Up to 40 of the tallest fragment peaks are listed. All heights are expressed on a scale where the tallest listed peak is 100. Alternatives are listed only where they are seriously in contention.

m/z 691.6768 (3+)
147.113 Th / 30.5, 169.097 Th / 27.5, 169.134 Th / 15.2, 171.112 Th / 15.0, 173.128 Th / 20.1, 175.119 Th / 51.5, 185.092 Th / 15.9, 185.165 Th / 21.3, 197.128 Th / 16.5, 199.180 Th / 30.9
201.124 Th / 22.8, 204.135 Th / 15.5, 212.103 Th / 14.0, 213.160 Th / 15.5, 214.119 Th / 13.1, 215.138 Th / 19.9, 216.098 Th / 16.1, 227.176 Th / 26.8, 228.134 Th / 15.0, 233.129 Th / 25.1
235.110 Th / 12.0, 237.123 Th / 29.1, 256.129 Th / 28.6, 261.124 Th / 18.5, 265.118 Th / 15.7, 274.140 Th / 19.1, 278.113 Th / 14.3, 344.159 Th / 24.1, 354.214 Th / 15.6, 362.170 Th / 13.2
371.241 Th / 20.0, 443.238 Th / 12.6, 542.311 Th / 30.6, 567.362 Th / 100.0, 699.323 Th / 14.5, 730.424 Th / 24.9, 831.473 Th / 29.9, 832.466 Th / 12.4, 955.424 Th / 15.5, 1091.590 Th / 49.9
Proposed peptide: YSGM(ox)INQATPYTYPVPVR [0.90]
Mods: oxidation on M4; Formula: C94H141N23O28S; Explained intensity: 35%; Cleavages seen: 6 of 17; Order not fixed by the main ion series: Y1-T9, P10-Y11, P14-V15, P16-V17
Peaks accounted for: 175.119 [y1]; 371.241 [y3]; 567.362 [y5]; 730.424 [y6]; 831.473 [y7]; 1091.590 [y9]; 354.214 [y3-NH3]; 344.159 [internal-TPY-H2O]; 362.170 [internal-TPY]

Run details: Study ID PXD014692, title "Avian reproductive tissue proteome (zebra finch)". Taxonomy: Taeniopygia guttata. Proteins were proteolysed with trypsin. MS/MS on Q Exactive, fragmentation by HCD.